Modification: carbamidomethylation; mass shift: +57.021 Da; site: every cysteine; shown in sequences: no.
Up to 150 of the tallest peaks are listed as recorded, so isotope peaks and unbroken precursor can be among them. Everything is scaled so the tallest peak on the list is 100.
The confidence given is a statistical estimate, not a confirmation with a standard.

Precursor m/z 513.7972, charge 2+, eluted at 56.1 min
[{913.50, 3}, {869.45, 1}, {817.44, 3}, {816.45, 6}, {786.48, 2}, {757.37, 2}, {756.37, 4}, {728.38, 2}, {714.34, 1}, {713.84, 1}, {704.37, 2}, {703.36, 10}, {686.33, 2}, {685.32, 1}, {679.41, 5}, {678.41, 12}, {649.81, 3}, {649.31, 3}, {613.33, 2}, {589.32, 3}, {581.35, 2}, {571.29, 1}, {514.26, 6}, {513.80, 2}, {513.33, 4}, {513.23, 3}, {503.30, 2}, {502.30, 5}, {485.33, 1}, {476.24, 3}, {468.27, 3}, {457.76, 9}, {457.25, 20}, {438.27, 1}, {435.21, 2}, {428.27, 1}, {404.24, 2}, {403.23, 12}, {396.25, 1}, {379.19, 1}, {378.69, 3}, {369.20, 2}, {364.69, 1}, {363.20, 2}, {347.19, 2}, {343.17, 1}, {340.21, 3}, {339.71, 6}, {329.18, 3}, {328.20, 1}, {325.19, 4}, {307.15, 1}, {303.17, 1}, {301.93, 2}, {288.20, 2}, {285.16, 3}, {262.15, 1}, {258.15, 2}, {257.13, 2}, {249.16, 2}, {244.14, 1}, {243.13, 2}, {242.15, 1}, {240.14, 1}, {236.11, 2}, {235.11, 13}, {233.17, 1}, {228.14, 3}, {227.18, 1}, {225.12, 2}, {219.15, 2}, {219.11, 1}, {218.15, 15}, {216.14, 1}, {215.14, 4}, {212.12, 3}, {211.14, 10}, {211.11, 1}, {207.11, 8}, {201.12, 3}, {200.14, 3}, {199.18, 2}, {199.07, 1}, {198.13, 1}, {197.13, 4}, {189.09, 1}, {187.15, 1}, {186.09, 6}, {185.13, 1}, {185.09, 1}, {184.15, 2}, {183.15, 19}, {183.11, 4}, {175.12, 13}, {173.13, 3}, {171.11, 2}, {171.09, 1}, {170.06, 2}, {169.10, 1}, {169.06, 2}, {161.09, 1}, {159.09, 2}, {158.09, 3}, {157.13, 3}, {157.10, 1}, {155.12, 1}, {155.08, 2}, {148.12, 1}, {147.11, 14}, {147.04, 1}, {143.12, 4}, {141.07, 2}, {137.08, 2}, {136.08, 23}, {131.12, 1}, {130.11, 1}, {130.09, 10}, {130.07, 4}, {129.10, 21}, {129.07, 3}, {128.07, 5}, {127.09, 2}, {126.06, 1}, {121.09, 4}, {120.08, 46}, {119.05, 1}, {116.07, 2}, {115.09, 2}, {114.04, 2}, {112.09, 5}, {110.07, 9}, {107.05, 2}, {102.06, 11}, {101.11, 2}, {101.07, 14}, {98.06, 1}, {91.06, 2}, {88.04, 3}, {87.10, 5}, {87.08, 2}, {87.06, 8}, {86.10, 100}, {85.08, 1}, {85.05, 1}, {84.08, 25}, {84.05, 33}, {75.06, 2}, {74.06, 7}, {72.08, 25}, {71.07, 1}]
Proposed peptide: LPLNIEEAK (0.99)
Modified residues: none
Chemical formula: C46H79N11O15
Error: +4.0 ppm
Share of listed intensity explained: 47%
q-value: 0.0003
Neutral mass: 1025.580 Da
Annotated peaks:
ion	m/z
y1 +K	147.11
y2 +A	218.15
y3 +E	347.19
y4 +E	476.24
y5 +I	589.32
y6 +N	703.36
y7 +L	816.45
y8 +P	913.50
y8^2	457.25
b2 +LP	211.14
b4 +LN	438.27
y1-H2O	129.10
y1-NH3	130.09
y2-H2O	200.14
y2-NH3	201.12
y3-H2O	329.18
y6-NH3	686.33
a2	183.15
prec^2	513.80
PLN internal	325.19
immonium E-H2O	84.05
immonium K-NH3	84.08
immonium L/I	86.10
immonium N	87.06
immonium K	101.11
immonium E	102.06
immonium E-H2O M+1	85.05
immonium K-NH3 M+1	85.08
immonium L/I M+1	87.10
y1-H2O M+1	130.11
y1 M+1	148.12
a2 M+1	184.15
y2 M+1	219.15
y8^2 M+1	457.76
y6 M+1	704.37

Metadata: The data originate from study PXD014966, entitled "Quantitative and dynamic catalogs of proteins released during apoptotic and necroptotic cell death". This one is from Homo sapiens. Experimental condition: time: 7 h; method: label-free. Digestion of the proteins employed trypsin. Peptides were fragmented with HCD.